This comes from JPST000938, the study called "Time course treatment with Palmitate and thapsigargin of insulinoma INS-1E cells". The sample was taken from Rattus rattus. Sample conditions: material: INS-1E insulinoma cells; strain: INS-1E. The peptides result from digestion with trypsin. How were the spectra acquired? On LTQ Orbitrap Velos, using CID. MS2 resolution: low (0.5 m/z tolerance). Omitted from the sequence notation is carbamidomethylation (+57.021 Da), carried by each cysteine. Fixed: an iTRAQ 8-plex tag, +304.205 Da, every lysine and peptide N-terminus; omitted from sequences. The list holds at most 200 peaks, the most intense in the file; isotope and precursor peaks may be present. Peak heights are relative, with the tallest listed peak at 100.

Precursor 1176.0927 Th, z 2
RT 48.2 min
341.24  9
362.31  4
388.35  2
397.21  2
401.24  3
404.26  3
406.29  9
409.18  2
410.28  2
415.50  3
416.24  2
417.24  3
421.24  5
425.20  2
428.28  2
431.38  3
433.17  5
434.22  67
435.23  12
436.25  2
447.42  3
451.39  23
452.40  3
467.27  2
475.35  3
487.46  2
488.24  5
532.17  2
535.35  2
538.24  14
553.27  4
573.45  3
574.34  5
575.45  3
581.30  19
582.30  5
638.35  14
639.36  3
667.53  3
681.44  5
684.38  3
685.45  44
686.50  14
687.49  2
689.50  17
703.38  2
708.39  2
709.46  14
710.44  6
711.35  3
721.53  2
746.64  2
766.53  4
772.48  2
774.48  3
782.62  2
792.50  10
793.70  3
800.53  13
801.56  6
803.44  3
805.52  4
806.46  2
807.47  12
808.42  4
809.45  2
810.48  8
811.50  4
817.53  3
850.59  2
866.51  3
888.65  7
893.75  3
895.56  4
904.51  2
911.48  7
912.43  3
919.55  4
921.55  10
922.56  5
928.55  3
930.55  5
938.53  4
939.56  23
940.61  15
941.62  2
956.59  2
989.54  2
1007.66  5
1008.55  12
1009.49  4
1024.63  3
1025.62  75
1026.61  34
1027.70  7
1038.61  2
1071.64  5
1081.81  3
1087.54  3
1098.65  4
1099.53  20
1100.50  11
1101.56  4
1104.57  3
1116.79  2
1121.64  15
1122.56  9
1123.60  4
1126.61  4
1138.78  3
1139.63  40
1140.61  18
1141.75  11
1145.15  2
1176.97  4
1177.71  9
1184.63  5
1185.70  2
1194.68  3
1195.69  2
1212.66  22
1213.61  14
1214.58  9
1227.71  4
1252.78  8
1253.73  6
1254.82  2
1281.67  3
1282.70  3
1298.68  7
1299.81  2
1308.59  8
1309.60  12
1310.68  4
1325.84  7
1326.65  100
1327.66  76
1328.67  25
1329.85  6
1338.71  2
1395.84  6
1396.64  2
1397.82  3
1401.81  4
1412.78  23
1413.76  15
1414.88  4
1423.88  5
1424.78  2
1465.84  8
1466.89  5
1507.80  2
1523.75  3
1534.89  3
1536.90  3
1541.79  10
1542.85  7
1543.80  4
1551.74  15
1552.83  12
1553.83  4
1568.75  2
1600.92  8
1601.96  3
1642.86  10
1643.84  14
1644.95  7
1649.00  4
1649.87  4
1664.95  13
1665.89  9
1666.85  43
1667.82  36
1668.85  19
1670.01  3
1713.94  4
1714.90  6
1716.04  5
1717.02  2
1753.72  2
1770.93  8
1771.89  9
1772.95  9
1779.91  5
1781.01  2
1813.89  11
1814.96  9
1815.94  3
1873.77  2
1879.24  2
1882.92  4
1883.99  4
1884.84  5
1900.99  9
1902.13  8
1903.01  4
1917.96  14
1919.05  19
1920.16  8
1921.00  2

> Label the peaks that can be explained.
406.29: a1, 434.22: b1, 435.23: b1 13C, 451.39: y1, 452.40: y1 13C, 581.30: b2, 582.30: b2 13C, 638.35: b3, 639.36: b3 13C, 681.44: a4, 685.45: y3, 686.50: y3 13C, 709.46: b4, 710.44: b4 13C, 792.50: b5-H2O, 800.53: y4, 801.56: y4 13C, 810.48: b5, 811.50: b5 13C, 921.55: b6-H2O, 922.56: b6-H2O 13C, 928.55: y5, 939.56: b6, 940.61: b6 13C, 1008.55: y6-NH3, 1009.49: y6-NH3 13C, 1025.62: y6, 1026.61: y6 13C, 1099.53: b7, 1100.50: b7 13C, 1121.64: y7-H2O, 1122.56: y7-H2O 13C, 1139.63: y7, 1140.61: y7 13C, 1194.68: b8-H2O, 1195.69: b8-H2O 13C, 1212.66: b8, 1213.61: b8 13C, 1252.78: y8, 1253.73: y8 13C, 1308.59: b9-H2O, 1309.60: b9-NH3, 1310.68: b9-NH3 13C, 1326.65: b9, 1327.66: b9 13C, 1412.78: y9, 1413.76: y9 13C, 1541.79: y10, 1542.85: y10 13C, 1551.74: b11, 1552.83: b11 13C, 1642.86: y11, 1666.85: b12, 1667.82: b12 13C, 1713.94: y12, 1770.93: y13, 1771.89: y13 13C, 1813.89: b13, 1814.96: b13 13C, 1882.92: b14-H2O, 1900.99: b14 or y14-NH3, 1917.96: y14, 1919.05: y14 13C

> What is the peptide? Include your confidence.
EFGATECINPQDFSK
Match confidence: 99%
Other contenders: none close

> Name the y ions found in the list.
y1, y3, y4, y5, y6, y7, y8, y9, y10, y11, y12, y13 and y14.

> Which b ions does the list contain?
b1, b2, b3, b4, b5, b6, b7, b8, b9, b11, b12 and b13.

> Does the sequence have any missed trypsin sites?
Zero.

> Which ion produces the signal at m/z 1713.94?
m/z 1713.94 is assigned as y12, that is, the last 12 residues (ATECINPQDFSK), charge 1+.